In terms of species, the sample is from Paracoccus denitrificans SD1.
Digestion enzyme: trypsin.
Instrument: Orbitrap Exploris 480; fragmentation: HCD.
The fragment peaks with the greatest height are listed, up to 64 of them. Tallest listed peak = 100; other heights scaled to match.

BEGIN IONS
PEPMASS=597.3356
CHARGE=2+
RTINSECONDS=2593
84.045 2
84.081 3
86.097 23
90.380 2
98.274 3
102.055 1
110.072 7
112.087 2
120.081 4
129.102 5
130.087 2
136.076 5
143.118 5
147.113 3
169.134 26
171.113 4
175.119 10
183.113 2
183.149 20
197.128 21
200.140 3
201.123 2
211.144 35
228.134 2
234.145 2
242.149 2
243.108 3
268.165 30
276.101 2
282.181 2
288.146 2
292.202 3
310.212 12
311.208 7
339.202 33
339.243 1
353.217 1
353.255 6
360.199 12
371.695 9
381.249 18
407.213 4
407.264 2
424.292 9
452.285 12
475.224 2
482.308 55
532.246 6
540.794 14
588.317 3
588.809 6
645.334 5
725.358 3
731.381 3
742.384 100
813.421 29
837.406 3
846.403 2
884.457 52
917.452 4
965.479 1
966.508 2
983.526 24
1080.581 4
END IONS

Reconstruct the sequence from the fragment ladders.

A neutral mass of 1192.657 Da follows from the precursor at m/z 597.3356 with charge 2+.

Beginning at water plus a proton (19.018), read the y ions from the C-terminus:
y1 175.119: +156.101 = R
y3 360.199: +185.080 = a gap (could be A + N, or G + Q, in either order)
y4 475.224: +115.025 = D
y5 532.246: +57.022 = G
y6 645.334: +113.088 = L/I
y7 742.384: +97.050 = P
y8 813.421: +71.037 = A
y9 884.457: +71.036 = A
y10 983.526: +99.069 = V
y11 1080.581: +97.055 = P
Gap between the last y ion and the whole peptide (MH+): 113.08 = L/I

Series: b; read from: N-terminus; start: a proton (1.007):
b2 211.144: +210.137 = a gap (could be L/I + P, in either order)
b3 310.212: +99.068 = V
b4 381.249: +71.037 = A
b5 452.285: +71.036 = A

These steps get as far as LPVAAPLGD<185.080>R, leaving the gaps open. Mass does not tell L from I, so L stands for either.

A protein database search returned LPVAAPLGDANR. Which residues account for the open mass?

185.080 = AN (calculated 185.080)
The whole peptide comes to 1192.656 Da, against 1192.657 measured.

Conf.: very high
Peak labels: 742.384 = y7, 884.457 = y9, 211.144 = b2, 339.202 = internal PVAA, 268.165 = internal PVA, 813.421 = y8, 169.134 = internal PV-CO, 983.526 = y10, 86.097 = immonium L/I, 197.128 = internal PV, 183.149 = a2, 381.249 = b4, 540.794 = y11^2+, 310.212 = b3, 360.199 = y3, 452.285 = b5, 175.119 = y1, 371.695 = y7^2+, 424.292 = a5, 353.255 = a4, 532.246 = y5, 143.118 = internal VA-CO, 645.334 = y6, 1080.581 = y11, 171.113 = internal VA, 407.213 = y8^2+, 292.202 = b3-H2O, 725.358 = y7-NH3, 966.508 = y10-NH3, 112.087 = immonium R-NH3, 475.224 = y4, 282.181 = internal APL, 242.149 = internal VAA, 353.217 = internal AAPL